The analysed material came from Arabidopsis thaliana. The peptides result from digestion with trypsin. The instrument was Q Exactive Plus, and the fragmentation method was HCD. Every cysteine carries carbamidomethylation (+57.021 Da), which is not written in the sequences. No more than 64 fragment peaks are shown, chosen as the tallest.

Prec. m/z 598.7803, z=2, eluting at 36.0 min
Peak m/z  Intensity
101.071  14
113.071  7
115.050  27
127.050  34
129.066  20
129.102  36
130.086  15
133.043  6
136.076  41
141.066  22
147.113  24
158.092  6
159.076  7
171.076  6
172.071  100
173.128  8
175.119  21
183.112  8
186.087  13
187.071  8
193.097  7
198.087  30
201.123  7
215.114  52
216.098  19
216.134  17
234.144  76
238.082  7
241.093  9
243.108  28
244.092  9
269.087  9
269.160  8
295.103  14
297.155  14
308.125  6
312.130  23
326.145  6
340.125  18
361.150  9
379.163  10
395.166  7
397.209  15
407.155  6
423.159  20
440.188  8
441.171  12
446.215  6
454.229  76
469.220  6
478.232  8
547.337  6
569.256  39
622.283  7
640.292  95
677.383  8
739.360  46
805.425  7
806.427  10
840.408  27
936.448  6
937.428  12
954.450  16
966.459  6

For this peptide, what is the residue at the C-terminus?
Lysine, written K.

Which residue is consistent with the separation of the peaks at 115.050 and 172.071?
Subtraction gives 57.021, which matches the residue mass of glycine (G) (57.021).

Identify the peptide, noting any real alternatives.
- GGGANTVADGYSK [near certain, 99%]

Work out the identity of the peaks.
{"b(3)": 172.071, "y(6)": 640.292, "y(2)": 234.144, "y(4)": 454.229, "a(4)": 215.114, "y(7)": 739.360, "Y immonium": 136.076, "y(5)": 569.256, "y(1)-H2O": 129.102, "internal NT-H2O": 198.087, "b(4)": 243.108, "b(2)": 115.050, "y(8)": 840.408, "y(1)": 147.113, "internal GA": 129.066, "internal NT": 216.098, "b(5)-NH3": 340.125, "y(2)-H2O": 216.134, "y(9)": 954.450, "y(3)": 397.209, "y(1)-NH3": 130.086, "internal GA-CO": 101.071, "internal AN": 186.087, "b(6)-NH3": 441.171, "y(9)-NH3": 937.428, "internal ADG": 244.092, "b(6)-H2O": 440.188, "internal TV-H2O": 183.112, "internal AD": 187.071, "internal TV-CO": 173.128, "internal AD-CO": 159.076, "y(6)-H2O": 622.283, "internal TV": 201.123, "y(9)-NH3^2": 469.220, "internal GYS": 308.125, "internal ADGY": 407.155, "y(9)-H2O": 936.448, "internal AN-CO": 158.092}

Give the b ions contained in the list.
b2, b3 and b4.

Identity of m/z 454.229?
The ion y(4) gives the peak at m/z 454.229; it corresponds to the last 4 residues (GYSK), charge 1+.

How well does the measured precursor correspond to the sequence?
Expected m/z 598.7807; deviation -0.7 ppm.